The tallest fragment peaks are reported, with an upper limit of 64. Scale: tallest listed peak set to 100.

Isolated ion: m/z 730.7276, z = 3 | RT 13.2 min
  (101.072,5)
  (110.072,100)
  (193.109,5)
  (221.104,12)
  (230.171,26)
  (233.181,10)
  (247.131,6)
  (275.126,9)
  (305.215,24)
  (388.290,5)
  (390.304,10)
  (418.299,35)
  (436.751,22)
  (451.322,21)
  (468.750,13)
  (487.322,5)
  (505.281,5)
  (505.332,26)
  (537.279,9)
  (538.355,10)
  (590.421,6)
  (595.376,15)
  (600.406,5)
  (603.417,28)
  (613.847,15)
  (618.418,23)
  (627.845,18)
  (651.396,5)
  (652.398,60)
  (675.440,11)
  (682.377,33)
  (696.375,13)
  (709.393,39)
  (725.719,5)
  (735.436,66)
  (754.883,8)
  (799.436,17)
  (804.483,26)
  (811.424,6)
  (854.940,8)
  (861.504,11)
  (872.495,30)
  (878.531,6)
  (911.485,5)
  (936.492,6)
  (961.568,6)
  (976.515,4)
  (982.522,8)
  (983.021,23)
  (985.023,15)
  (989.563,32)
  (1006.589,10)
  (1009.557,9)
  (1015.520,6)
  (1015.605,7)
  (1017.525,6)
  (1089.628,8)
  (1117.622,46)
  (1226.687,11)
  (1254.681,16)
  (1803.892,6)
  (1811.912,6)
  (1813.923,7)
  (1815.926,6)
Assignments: 451.322 = y1 +K[+304.2071]; 538.355 = y2 +S; 595.376 = y3 +G; 652.398 = y4 +G; 799.436 = y5 +M[+15.9949]; 936.492 = y6 +H; 468.750 = y6(2+); 537.279 = y7(2+) +H; 418.299 = b1 +[+304.2071]-L; 505.332 = b2 +S; 618.418 = b3 +I; 675.440 = b4 +G; 804.483 = b5 +E; 861.504 = b6 +G; 989.563 = b7 +Q; 1117.622 = b8 +Q; 1254.681 = b9 +H; 627.845 = b9(2+); 696.375 = b10(2+) +H; 735.436 = y5-64; 872.495 = y6-64; 436.751 = y6-64(2+); 1009.557 = y7-64; 505.281 = y7-64(2+); 487.322 = b2-18; 600.406 = b3-18; 390.304 = a1; 590.421 = a3; 961.568 = a7; 1089.628 = a8; 1226.687 = a9; 709.393 = precursor-64(3+); 247.131 = HH-28 internal; 275.126 = HH internal; 101.072 = immonium Q; 110.072 = immonium H; 305.215 = tag ion
ID: [+304.2071]-LSIGEGQQHHM[+15.9949]GGSK[+304.2071]
Conf.: 99%
Explained intensity: 73%
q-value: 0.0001
Protein match: Fibrinogen gamma chain (Fgg, Q8VCM7)
Position in protein: 417-431
Neutral mass: 2189.161 Da

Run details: Derived from Mus musculus. Recorded for this sample: run type: fraction series; material: liver; fraction: 48. Digestion of the proteins employed trypsin. Fragmentation by HCD; spectra measured on Orbitrap Exploris 480.